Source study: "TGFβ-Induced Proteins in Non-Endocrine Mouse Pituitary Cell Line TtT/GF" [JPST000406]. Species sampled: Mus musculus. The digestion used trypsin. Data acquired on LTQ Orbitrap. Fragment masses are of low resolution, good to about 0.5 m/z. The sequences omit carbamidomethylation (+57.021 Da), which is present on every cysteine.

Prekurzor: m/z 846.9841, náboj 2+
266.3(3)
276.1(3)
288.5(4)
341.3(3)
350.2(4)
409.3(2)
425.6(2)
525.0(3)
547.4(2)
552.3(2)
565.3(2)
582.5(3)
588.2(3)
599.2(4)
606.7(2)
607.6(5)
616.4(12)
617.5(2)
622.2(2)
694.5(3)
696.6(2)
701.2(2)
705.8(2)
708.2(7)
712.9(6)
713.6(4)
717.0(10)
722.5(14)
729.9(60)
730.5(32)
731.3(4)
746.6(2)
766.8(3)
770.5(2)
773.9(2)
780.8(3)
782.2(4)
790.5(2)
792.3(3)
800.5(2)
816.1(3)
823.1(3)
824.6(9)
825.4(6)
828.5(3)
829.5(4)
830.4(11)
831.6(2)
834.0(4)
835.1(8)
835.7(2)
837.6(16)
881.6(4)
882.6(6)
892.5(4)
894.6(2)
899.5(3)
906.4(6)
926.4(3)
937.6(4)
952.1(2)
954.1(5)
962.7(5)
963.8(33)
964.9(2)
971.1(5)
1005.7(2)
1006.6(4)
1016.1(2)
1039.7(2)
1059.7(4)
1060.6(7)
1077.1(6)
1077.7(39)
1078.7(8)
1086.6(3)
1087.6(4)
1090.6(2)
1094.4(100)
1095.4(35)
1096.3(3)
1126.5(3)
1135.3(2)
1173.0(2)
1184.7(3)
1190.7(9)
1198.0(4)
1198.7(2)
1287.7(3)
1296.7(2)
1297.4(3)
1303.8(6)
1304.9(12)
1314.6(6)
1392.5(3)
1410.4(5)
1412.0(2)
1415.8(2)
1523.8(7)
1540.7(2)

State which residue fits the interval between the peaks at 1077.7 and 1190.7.
The residue mass of leucine or isoleucine (L/I) is 113.1, which matches the gap of 113.0.

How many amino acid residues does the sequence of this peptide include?
Residue count: 15.

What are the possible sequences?
IFQNLNGALDEVILK(+6)
Posterior probability: 0.99

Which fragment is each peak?
266.3 is y2; 607.6 is y5; 616.4 is b5; 617.5 is b5 isotope; 717.0 is y13 2+; 722.5 is y6; 730.5 is b6; 770.5 is b7-NH3; 830.4 is a8; 835.7 is y7; 837.6 is p-H2O 2+; 963.8 is y9; 964.9 is y9 isotope; 1059.7 is y10-H2O; 1060.6 is y10-NH3; 1077.7 is y10; 1078.7 is y10 isotope; 1086.6 is b10; 1190.7 is y11; 1198.7 is b11-NH3; 1296.7 is b12-H2O; 1304.9 is y12; 1415.8 is y13-NH3; 1523.8 is b14-NH3

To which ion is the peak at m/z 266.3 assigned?
The peak at m/z 266.3 is the ion y2, which here means the last 2 residues (LK), charge 1+.

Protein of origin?
Multifunctional procollagen lysine hydroxylase and glycosyltransferase LH3 (Plod3, Q9R0E1), residues 221 to 235.

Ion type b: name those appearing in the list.
b5, b6 and b10.

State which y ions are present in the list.
y2, y5, y6, y7, y9, y10, y11, y12 and y13.